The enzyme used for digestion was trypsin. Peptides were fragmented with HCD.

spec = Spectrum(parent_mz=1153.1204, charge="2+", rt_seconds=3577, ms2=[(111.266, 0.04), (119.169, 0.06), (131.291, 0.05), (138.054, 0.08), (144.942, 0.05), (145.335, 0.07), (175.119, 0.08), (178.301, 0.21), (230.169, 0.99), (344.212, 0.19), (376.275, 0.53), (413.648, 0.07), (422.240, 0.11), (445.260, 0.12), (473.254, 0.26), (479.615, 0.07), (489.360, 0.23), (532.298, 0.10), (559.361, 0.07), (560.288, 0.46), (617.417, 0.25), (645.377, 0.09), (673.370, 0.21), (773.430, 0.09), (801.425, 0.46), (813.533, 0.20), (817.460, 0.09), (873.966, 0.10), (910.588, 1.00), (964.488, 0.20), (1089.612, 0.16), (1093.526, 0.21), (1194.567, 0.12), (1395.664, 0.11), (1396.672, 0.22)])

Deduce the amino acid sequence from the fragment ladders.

The neutral mass is 2304.226 Da for the 2+ precursor at m/z 1153.1204.

From a start of water plus a proton (19.018), the y ions read from the C-terminal end:
y1 376.275: +357.257 = K(+229.16)
y2 489.360: +113.085 = L/I
y3 617.417: +128.057 = Q
y5 813.533: +196.116 = a gap consistent with P + V
y6 910.588: +97.055 = P
MH+ exceeds the last y ion by 1394.65, corresponding to an unresolved gap

b ladder (N-terminus first), start = proton (1.007):
b1 344.212: +343.205 = N with the terminal +229.16
b2 473.254: +129.042 = E
b3 560.288: +87.034 = S
b4 673.370: +113.082 = L/I
b5 801.425: +128.055 = Q
b6 964.488: +163.063 = Y
b7 1093.526: +129.038 = E
b8 1194.567: +101.041 = T

Between the cleavages of b 1194.567 and y 910.588, by the precursor mass: 201.09 = a gap consistent with N + S

Reading, N- to C-terminus: (tmt)-NESLQYET[201.09 Da]P[196.116 Da]QLK(tmt) (unresolved stretches are given as masses). Read L as L or I.

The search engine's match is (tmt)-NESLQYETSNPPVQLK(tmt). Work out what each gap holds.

201.09: SN, 201.075 by calculation
196.116: PV, 196.121 by calculation
Its calculated mass is 2304.237 Da, and the precursor gives 2304.226.

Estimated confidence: firm
Matched peaks: 910.588 is y6; 230.169 is intact tag; 376.275 is y1; 560.288 is b3; 801.425 is b5; 473.254 is b2; 617.417 is y3; 489.360 is y2; 673.370 is b4; 1093.526 is b7; 813.533 is y5; 964.488 is b6; 344.212 is b1; 445.260 is a2; 1194.567 is b8; 422.240 is internal-PPVQ; 1395.664 is b10; 532.298 is a3; 645.377 is a4; 773.430 is a5